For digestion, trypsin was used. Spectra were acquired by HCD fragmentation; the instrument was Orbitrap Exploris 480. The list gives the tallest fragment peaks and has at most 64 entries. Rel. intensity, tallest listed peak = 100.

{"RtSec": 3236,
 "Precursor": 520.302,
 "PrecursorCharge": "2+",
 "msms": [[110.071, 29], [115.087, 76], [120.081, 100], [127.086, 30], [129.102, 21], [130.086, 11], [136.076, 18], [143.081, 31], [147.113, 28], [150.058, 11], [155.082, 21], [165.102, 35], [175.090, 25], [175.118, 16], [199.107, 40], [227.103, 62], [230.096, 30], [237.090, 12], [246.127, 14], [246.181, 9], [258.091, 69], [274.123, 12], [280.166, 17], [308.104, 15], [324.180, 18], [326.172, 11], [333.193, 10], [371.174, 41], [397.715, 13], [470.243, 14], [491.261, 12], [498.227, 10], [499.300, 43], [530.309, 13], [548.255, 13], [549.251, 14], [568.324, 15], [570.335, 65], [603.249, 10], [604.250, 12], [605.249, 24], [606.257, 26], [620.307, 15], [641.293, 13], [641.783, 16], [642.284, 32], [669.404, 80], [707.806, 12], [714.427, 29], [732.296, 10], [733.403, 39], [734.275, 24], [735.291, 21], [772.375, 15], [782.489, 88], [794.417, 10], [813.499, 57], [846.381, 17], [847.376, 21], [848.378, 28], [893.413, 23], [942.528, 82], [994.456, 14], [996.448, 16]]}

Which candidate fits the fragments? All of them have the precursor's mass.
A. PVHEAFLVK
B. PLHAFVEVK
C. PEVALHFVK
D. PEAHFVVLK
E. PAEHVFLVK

C
Matched fragment ions of the b and y series: 5 for A, 6 for B, 11 for C, 4 for D and 5 for E.

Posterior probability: 99%
Fragment assignments:
imm(H)	110.07
imm(F)	120.08
y(1)-H2O	129.10
y(1)-NH3	130.09
y(1)	147.11
a(2)	199.11
b(2)	227.10
y(2)	246.18
b(6)^2+	324.18
b(3)	326.17
b(7)^2+	397.72
y(4)	530.31
y(6)	714.43
b(7)	794.42
y(7)	813.50
y(8)	942.53